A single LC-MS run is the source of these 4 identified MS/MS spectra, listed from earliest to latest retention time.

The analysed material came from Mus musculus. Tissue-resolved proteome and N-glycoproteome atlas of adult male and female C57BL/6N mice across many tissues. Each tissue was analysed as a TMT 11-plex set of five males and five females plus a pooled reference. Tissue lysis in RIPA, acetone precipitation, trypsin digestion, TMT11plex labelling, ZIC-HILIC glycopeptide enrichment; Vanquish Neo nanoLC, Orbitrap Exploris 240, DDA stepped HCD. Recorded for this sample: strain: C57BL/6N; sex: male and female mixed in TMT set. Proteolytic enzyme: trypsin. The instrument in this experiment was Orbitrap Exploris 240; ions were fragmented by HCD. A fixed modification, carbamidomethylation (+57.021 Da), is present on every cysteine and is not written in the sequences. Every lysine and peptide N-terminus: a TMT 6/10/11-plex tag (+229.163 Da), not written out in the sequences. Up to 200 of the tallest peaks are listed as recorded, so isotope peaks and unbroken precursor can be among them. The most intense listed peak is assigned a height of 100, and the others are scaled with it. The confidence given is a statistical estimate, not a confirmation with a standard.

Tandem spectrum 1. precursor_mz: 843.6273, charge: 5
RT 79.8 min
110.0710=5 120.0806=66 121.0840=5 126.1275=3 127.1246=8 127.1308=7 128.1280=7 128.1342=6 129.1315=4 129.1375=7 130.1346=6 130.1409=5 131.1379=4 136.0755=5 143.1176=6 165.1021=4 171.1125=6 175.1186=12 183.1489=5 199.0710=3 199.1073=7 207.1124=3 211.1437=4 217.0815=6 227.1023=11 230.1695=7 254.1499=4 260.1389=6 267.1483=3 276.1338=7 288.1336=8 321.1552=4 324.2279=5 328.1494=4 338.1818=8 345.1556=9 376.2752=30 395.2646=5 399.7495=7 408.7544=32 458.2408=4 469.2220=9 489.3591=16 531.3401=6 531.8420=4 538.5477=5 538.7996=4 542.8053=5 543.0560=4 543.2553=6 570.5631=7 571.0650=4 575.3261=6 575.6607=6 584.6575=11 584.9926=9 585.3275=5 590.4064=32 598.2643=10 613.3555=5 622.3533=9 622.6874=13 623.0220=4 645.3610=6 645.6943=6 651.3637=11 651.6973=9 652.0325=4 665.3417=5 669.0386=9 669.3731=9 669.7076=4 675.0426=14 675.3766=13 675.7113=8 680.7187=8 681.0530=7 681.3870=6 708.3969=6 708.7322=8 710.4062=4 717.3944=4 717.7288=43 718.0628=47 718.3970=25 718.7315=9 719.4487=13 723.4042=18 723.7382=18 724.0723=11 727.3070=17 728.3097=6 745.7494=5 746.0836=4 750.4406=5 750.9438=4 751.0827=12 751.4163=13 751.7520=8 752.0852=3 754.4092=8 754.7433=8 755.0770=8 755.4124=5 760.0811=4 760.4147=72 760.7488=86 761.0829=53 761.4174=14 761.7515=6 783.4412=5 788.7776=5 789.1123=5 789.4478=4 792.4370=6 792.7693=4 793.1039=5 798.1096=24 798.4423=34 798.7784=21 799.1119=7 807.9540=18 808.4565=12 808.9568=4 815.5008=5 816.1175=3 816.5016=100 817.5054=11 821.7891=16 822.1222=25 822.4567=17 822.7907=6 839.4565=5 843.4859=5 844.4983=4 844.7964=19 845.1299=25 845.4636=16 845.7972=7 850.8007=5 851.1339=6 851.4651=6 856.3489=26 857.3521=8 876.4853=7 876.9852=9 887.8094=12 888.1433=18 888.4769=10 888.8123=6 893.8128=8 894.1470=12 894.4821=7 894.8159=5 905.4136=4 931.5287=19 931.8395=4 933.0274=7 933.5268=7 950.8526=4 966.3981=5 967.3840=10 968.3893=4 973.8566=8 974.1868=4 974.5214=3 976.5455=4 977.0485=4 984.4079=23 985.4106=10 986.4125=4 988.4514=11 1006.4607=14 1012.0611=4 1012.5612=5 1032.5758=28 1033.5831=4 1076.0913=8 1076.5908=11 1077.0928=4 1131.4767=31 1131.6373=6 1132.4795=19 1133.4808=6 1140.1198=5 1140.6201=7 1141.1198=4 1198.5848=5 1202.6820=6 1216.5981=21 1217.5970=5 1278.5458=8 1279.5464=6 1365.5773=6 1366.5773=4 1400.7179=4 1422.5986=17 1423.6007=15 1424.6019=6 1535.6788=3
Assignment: VVFEKPFGHDHLSAQQLASELGSFFQEEEMYR
ID confidence: 0.99
Theoretical neutral mass: 4213.0985 Da
Bonds covered: 24 of 31
Peak identities:
760.7488,b16+++ isotope
760.4147,b16+++
120.0806,immonium F
761.0829,b16+++ 2nd isotope
718.0628,b15+++ isotope
717.7288,b15+++
798.4423,b17+++ isotope
1131.4767,y8+
856.3489,y6+
822.1222,b18+++ isotope
718.3970,b15+++ 2nd isotope
798.1096,b17+++
984.4079,y7+
798.7784,b17+++ 2nd isotope
1132.4795,y8+ isotope
807.9540,b10++
1422.5986,y11+
822.4567,b18+++ 2nd isotope
727.3070,y5+
821.7891,b18+++
1423.6007,y11+ isotope
761.4174,b16+++ 3rd isotope
675.0426,b14+++
622.6874,b12+++ isotope
675.3766,b14+++ isotope
808.4565,b10++ isotope
894.1470,b20+++ isotope
175.1186,y1+
651.3637,b13+++
1076.5908,b15++ isotope
584.6575,b11+++
985.4106,y7+ isotope
598.2643,y4+
967.3840,y7-NH3+
651.6973,b13+++ isotope
469.2220,y3+
584.9926,b11+++ isotope
718.7315,b15+++ 3rd isotope
876.9852,b11++ isotope
622.3533,b12+++
127.1246,reporter ion
675.7113,b14+++ 2nd isotope
338.1818,y2+
893.8128,b20+++
857.3521,y6+ isotope
1076.0913,b15++
1278.5458,y9+
933.0274,b12++
799.1119,b17+++ 3rd isotope
127.1308,reporter ion
128.1280,reporter ion
129.1375,reporter ion
1140.6201,b16++ isotope
894.4821,b20+++ 2nd isotope
876.4853,b11++
933.5268,b12++ isotope
230.1695,intact tag
276.1338,internal FQ
851.1339,b19+++ isotope
822.7907,b18+++ 3rd isotope
130.1346,reporter ion
1424.6019,y11+ 2nd isotope
1279.5464,y9+ isotope
851.4651,b19+++ 2nd isotope
217.0815,internal SE
1365.5773,y10+
143.1176,internal LG-CO
728.3097,y5+ isotope
531.3401,b5++
171.1125,internal LG
1133.4808,y8+ 2nd isotope
128.1342,reporter ion
121.0840,immonium F isotope
750.4406,b9++
110.0710,immonium H
966.3981,y7-H2O+
130.1409,reporter ion
1140.1198,b16++
136.0755,immonium Y
850.8007,b19+++
894.8159,b20+++ 3rd isotope
1012.5612,b14++ isotope
585.3275,b11+++ 2nd isotope
808.9568,b10++ 2nd isotope
1012.0611,b14++
652.0325,b13+++ 2nd isotope
976.5455,b13++
1366.5773,y10+ isotope
623.0220,b12+++ 2nd isotope
1141.1198,b16++ 2nd isotope
1077.0928,b15++ 2nd isotope
968.3893,y7-NH3+ isotope
129.1315,reporter ion
321.1552,y2-NH3+
531.8420,b5++ isotope
977.0485,b13++ isotope
986.4125,y7+ 2nd isotope
750.9438,b9++ isotope
131.1379,reporter ion
126.1275,reporter ion
1535.6788,y12+
199.0710,internal SE-H2O

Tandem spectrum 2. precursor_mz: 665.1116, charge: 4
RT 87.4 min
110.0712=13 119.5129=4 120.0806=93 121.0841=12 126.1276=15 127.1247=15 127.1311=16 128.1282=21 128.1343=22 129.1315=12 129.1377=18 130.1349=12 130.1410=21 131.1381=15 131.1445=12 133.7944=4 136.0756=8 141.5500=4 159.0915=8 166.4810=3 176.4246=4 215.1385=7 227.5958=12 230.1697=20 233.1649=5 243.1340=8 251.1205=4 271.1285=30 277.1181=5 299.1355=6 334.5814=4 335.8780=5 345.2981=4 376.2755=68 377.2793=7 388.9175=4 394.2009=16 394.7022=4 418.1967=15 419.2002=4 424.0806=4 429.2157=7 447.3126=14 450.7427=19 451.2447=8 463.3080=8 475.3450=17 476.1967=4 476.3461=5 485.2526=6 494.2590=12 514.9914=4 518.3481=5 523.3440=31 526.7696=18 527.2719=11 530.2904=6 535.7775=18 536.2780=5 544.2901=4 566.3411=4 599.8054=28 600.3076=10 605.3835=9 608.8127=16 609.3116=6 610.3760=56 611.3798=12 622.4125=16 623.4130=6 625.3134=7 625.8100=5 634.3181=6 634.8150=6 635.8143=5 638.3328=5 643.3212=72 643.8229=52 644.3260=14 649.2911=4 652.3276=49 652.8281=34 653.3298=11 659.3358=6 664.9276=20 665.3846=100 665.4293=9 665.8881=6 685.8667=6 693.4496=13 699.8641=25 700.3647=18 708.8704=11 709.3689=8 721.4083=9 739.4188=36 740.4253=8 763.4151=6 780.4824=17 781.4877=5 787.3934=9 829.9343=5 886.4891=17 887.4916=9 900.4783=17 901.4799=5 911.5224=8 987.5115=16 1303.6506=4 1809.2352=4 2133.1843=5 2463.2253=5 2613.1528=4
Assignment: YHEQLSTQSLIELFESFK
ID confidence: 0.99
Theoretical neutral mass: 2656.4154 Da
Bonds covered: 14 of 17
Peak identities:
120.0806,immonium F
643.3212,b9-H2O++
376.2755,y1+
610.3760,y3+
643.8229,b9-H2O++ isotope
652.3276,b9++
739.4188,y4+
652.8281,b9++ isotope
523.3440,y2+
599.8054,b8-H2O++
699.8641,b10-H2O++
128.1343,reporter ion
128.1282,reporter ion
130.1410,reporter ion
230.1697,intact tag
450.7427,b5++
700.3647,b10-H2O++ isotope
129.1377,reporter ion
535.7775,b7-H2O++
886.4891,y5+
900.4783,b5+
394.2009,b4++
987.5115,b6+
127.1311,reporter ion
608.8127,b8++
126.1276,reporter ion
131.1381,reporter ion
127.1247,reporter ion
644.3260,b9-H2O++ 2nd isotope
110.0712,immonium H
130.1349,reporter ion
611.3798,y3+ isotope
131.1445,reporter ion
129.1315,reporter ion
121.0841,immonium F isotope
494.2590,b6++
708.8704,b10++
653.3298,b9++ 2nd isotope
600.3076,b8-H2O++ isotope
787.3934,b4+
887.4916,y5+ isotope
721.4083,y10++
451.2447,b5++ isotope
136.0756,immonium Y
709.3689,b10++ isotope
243.1340,internal IE
740.4253,y4+ isotope
377.2793,y1+ isotope
215.1385,internal IE-CO
609.3116,b8++ isotope
530.2904,b2+
485.2526,b6-H2O++
659.3358,b3+
829.9343,b12++
536.2780,b7-H2O++ isotope
901.4799,b5+ isotope
277.1181,internal FE
394.7022,b4++ isotope
1303.6506,b9+

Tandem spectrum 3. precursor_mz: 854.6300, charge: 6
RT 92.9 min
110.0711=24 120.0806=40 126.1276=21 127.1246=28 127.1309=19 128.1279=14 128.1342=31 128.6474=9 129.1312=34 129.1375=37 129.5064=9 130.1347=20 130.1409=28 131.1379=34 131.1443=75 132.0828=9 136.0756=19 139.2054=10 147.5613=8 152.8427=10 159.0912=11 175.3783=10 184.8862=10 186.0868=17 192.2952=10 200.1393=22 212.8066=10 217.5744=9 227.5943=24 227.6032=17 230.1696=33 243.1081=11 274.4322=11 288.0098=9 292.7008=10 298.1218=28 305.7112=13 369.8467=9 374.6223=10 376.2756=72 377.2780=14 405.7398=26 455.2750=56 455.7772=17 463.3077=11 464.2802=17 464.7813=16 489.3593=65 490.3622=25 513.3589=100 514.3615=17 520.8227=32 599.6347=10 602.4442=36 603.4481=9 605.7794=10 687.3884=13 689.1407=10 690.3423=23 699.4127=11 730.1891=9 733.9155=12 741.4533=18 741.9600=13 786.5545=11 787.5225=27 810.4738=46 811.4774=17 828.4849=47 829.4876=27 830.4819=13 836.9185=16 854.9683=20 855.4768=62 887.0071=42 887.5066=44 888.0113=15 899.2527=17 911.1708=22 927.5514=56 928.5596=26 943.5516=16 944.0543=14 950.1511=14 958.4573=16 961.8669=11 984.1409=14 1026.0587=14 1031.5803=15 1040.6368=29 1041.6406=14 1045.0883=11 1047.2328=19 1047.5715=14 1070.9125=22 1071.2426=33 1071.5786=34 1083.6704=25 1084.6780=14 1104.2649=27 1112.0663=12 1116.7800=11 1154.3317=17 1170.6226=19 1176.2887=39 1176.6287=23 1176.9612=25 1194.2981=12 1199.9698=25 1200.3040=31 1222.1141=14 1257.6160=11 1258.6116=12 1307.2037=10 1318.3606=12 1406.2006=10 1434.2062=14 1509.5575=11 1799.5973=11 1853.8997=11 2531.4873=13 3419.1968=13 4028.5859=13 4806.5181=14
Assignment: LGIPMSVLMGANIASEVAEEKFCETTIGCKDPAQGQLLK
ID confidence: 0.90
Theoretical neutral mass: 5121.7398 Da
Bonds covered: 14 of 38
Peak identities:
513.3589,b3+
131.1443,reporter ion
376.2756,y1+
489.3593,y2+
927.5514,b7+
828.4849,b6+
810.4738,b6-H2O+
887.5066,y12++ isotope
887.0071,y12++
120.0806,immonium F
129.1375,reporter ion
602.4442,y3+
129.1312,reporter ion
1071.5786,y22+++ 2nd isotope
131.1379,reporter ion
230.1696,intact tag
1071.2426,y22+++ isotope
128.1342,reporter ion
1040.6368,b8+
127.1246,reporter ion
130.1409,reporter ion
829.4876,b6+ isotope
787.5225,y5+
928.5596,b7+ isotope
1083.6704,y8+
490.3622,y2+ isotope
690.3423,internal GCKD
1070.9125,y22+++
126.1276,reporter ion
130.1347,reporter ion
127.1309,reporter ion
1047.2328,y21+++
741.4533,b5+
811.4774,b6-H2O+ isotope
514.3615,b3+ isotope
943.5516,y13++
888.0113,y12++ 2nd isotope
1041.6406,b8+ isotope
128.1279,reporter ion
944.0543,y13++ isotope
1047.5715,y21+++ isotope
377.2780,y1+ isotope
1084.6780,y8+ isotope
687.3884,internal AEEK
243.1081,internal GAN
603.4481,y3+ isotope

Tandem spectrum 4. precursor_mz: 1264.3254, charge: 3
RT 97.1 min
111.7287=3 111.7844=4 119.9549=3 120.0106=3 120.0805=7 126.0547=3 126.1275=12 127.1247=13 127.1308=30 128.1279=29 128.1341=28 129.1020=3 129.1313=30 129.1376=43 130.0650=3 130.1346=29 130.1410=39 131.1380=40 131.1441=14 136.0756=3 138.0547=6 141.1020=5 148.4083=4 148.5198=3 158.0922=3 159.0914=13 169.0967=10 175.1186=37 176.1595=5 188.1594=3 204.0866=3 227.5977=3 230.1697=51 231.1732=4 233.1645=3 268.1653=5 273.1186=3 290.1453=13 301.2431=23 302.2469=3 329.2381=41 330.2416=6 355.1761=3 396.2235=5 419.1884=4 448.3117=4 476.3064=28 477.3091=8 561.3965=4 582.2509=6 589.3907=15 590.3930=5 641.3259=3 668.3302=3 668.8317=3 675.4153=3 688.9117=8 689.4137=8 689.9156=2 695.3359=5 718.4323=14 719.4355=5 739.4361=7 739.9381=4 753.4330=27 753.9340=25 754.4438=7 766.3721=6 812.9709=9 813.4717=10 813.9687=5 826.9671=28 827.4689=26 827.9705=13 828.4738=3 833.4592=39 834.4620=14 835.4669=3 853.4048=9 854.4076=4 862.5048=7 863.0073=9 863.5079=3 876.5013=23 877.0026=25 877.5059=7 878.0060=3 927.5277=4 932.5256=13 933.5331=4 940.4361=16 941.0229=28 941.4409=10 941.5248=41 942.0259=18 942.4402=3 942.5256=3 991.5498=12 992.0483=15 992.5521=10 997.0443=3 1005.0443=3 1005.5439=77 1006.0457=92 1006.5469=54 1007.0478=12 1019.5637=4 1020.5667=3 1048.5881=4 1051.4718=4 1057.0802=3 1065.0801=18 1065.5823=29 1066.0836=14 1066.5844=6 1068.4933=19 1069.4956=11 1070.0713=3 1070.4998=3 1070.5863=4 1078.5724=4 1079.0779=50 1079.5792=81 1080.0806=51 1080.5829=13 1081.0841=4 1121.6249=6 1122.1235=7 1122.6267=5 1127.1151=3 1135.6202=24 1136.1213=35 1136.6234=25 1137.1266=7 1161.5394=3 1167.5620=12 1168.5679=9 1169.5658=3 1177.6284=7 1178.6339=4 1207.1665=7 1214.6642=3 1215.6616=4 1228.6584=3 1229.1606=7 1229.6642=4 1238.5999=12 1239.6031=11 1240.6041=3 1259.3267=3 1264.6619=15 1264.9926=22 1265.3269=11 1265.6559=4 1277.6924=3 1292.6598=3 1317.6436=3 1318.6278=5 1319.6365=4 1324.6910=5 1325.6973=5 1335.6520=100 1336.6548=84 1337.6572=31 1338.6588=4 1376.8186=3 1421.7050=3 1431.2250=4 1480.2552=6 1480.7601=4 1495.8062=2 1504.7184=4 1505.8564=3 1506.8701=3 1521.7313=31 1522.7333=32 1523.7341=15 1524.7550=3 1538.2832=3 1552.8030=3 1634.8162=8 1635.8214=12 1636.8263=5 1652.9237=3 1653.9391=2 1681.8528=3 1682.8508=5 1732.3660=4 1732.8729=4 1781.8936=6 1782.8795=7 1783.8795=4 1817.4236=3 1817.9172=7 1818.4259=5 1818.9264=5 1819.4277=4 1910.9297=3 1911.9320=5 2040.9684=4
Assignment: VFIEDVSKEFVEEFIWPAVQSSALYEDR
ID confidence: 0.99
Theoretical neutral mass: 3789.9547 Da
Bonds covered: 27 of 27
Peak identities:
1335.6520,y12+
1006.0457,b13++ isotope
1336.6548,y12+ isotope
1079.5792,b14++ isotope
1005.5439,b13++
1006.5469,b13++ 2nd isotope
230.1697,intact tag
1080.0806,b14++ 2nd isotope
1079.0779,b14++
129.1376,reporter ion
329.2381,b1+
941.5248,b12++ isotope
131.1380,reporter ion
130.1410,reporter ion
833.4592,b5+
175.1186,y1+
1136.1213,b15++ isotope
1522.7333,y13+ isotope
1521.7313,y13+
1337.6572,y12+ 2nd isotope
129.1313,reporter ion
127.1308,reporter ion
130.1346,reporter ion
128.1279,reporter ion
826.9671,b10++
128.1341,reporter ion
476.3064,b2+
941.0229,b12++
753.4330,b9++
827.4689,b10++ isotope
1136.6234,b15++ 2nd isotope
753.9340,b9++ isotope
877.0026,b11++ isotope
1135.6202,b15++
876.5013,b11++
301.2431,a1+
1068.4933,y9+
942.0259,b12++ 2nd isotope
940.4361,y8+
589.3907,b3+
1523.7341,y13+ 2nd isotope
834.4620,b5+ isotope
718.4323,b4+
131.1441,reporter ion
127.1247,reporter ion
827.9705,b10++ 2nd isotope
932.5256,b6+
159.0914,immonium W
290.1453,y2+
1080.5829,b14++ 3rd isotope
1238.5999,y11+
1167.5620,y10+
126.1275,reporter ion
1635.8214,y14+ isotope
1007.0478,b13++ 3rd isotope
1069.4956,y9+ isotope
1239.6031,y11+ isotope
169.0967,internal PA
941.4409,y8+ isotope
853.4048,y7+
1168.5679,y10+ isotope
477.3091,b2+ isotope
688.9117,b8++
689.4137,b8++ isotope
1634.8162,y14+
120.0805,immonium F
877.5059,b11++ 2nd isotope
1137.1266,b15++ 3rd isotope
1229.1606,b16++ isotope
582.2509,y4+
1781.8936,y15+
766.3721,y6+
330.2416,b1+ isotope
396.2235,internal PAVQ
1318.6278,y12-NH3+
695.3359,y5+
141.1020,internal PA-CO
719.4355,b4+ isotope
1636.8263,y14+ 2nd isotope
268.1653,internal PAV
590.3930,b3+ isotope
1911.9320,y16+ isotope
1019.5637,b7+
1051.4718,y9-NH3+
1338.6588,y12+ 3rd isotope
561.3965,a3+
448.3117,a2+
854.4076,y7+ isotope
231.1732,intact tag isotope
933.5331,b6+ isotope
419.1884,y3+
1319.6365,y12-NH3+ isotope
1229.6642,b16++ 2nd isotope
668.3302,y12++
136.0756,immonium Y
878.0060,b11++ 3rd isotope
1652.9237,b10+
828.4738,b10++ 3rd isotope
355.1761,internal WPA
158.0922,y1-NH3+
942.5256,b12++ 3rd isotope
835.4669,b5+ 2nd isotope
1421.7050,y22-NH3++
1506.8701,b9+ isotope
1317.6436,y12-H2O+
1228.6584,b16++
1169.5658,y10+ 2nd isotope
273.1186,y2-NH3+
302.2469,a1+ isotope
1020.5667,b7+ isotope
942.4402,y8+ 2nd isotope
1127.1151,b15-NH3++
1240.6041,y11+ 2nd isotope
1070.0713,b14-H2O++
1070.4998,y9+ 2nd isotope
1505.8564,b9+
1376.8186,b8+
1910.9297,y16+
668.8317,y12++ isotope
689.9156,b8++ 2nd isotope
1653.9391,b10+ isotope